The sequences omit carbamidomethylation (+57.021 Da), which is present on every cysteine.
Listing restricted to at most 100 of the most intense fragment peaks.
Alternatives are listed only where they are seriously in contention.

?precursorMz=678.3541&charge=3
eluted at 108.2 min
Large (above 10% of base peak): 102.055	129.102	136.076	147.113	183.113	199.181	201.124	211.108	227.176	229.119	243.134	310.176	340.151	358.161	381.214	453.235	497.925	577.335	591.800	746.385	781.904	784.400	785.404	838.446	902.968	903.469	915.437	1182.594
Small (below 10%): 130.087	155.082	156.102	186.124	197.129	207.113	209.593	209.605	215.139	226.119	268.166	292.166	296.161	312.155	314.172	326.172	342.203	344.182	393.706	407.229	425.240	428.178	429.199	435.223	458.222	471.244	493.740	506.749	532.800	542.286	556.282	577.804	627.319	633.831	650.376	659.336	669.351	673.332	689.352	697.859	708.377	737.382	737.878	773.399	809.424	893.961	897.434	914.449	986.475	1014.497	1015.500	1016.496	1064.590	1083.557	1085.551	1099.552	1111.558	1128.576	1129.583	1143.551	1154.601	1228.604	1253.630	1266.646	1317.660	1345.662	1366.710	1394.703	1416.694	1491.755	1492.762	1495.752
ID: EVELAPGASDRVTMPVAYK 99%
Mods: none; Elemental formula: C89H145N23O29S; Error: +5.2 ppm; Intensity explained: 64%; Cleavages seen: 14 of 18; From protein: Protein-glutamine gamma-glutamyltransferase K (TGM1, P22735); Residues: 635-653; Taxon: Homo sapiens; Precursor neutral mass: 2032.040 Da
Peak assignments:
| m/z | ion |
|---|---|
| 147.113 | y1 |
| 310.176 | y2 |
| 381.214 | y3 |
| 577.335 | y5 |
| 708.377 | y6 |
| 809.424 | y7 |
| 1064.590 | y9 |
| 532.800 | y9 2+ |
| 1266.646 | y11 |
| 633.831 | y11 2+ |
| 669.351 | y12 2+ |
| 1394.703 | y13 |
| 697.859 | y13 2+ |
| 1491.755 | y14 |
| 746.385 | y14 2+ |
| 781.904 | y15 2+ |
| 838.446 | y16 2+ |
| 902.968 | y17 2+ |
| 229.119 | b2 |
| 358.161 | b3 |
| 471.244 | b4 |
| 542.286 | b5 |
| 129.102 | y1-H2O |
| 130.087 | y1-NH3 |
| 292.166 | y2-H2O |
| 689.352 | y13-NH3 2+ |
| 737.382 | y14-H2O 2+ |
| 737.878 | y14-NH3 2+ |
| 773.399 | y15-NH3 2+ |
| 893.961 | y17-H2O 2+ |
| 211.108 | b2-H2O |
| 340.151 | b3-H2O |
| 453.235 | b4-H2O |
| 102.055 | a1 |
| 201.124 | a2 |
| 155.082 | PG internal |
| 197.129 | PV internal |
| 215.139 | EL-CO internal |
| 226.119 | APG internal |
| 243.134 | EL internal |
| 268.166 | PVA internal |
| 296.161 | ELA-H2O internal |
| 314.172 | ELA internal |
| 342.203 | VEL internal |
| 428.178 | PGASD internal |
| 136.076 | immonium Y |
| 903.469 | y17 2+ isotope |
| 1492.762 | y14 isotope |

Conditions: Sample from Homo sapiens. Conditions of this sample: material: stimulated saliva; extract: LysC and trypsin digest; method: nano-LC C18 reversed phase, Q Exactive HF, top12 DDA HCD. The digest was prepared with trypsin. Which fragmentation method? HCD.